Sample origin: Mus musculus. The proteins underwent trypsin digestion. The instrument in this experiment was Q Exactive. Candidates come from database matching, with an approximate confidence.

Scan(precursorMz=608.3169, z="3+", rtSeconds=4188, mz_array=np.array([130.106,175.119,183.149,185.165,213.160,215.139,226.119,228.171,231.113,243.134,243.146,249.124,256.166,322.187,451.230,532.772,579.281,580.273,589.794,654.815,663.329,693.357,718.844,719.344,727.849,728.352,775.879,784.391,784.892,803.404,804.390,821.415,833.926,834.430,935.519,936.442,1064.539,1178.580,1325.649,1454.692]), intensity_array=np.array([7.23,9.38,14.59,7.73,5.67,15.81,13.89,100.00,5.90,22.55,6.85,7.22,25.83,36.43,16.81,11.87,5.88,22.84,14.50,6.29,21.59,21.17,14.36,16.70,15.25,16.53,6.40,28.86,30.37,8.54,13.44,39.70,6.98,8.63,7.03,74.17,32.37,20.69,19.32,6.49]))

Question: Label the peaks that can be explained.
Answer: 175.119 (y1 +R), 322.187 (y2 +F), 451.230 (y3 +E), 226.119 (y3^2), 580.273 (y4 +E), 693.357 (y5 +L), 821.415 (y6 +Q), 936.442 (y7 +D), 1064.539 (y8 +K), 532.772 (y8^2), 1178.580 (y9 +N), 589.794 (y9^2), 1325.649 (y10 +F), 663.329 (y10^2), 1454.692 (y11 +E), 727.849 (y11^2), 784.391 (y12^2 +I), 833.926 (y13^2 +V), 256.166 (b2 +[+57.0215]-VV), 803.404 (y6-H2O), 804.390 (y6-NH3), 654.815 (y10-NH3^2), 718.844 (y11-H2O^2), 775.879 (y12-NH3^2), 228.171 (a2), 185.165 (internal VI-CO), 213.160 (internal VI), 215.139 (internal IE-CO), 243.134 (internal IE), 243.146 (internal NK), 719.344 (y11-H2O^2 iso1), 728.352 (y11^2 iso1), 784.892 (y12^2 iso1), 834.430 (y13^2 iso1)

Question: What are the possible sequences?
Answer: {"[+57.0215]-VVIEFNKDQLEEFR": "85%", "none of these": "15%"}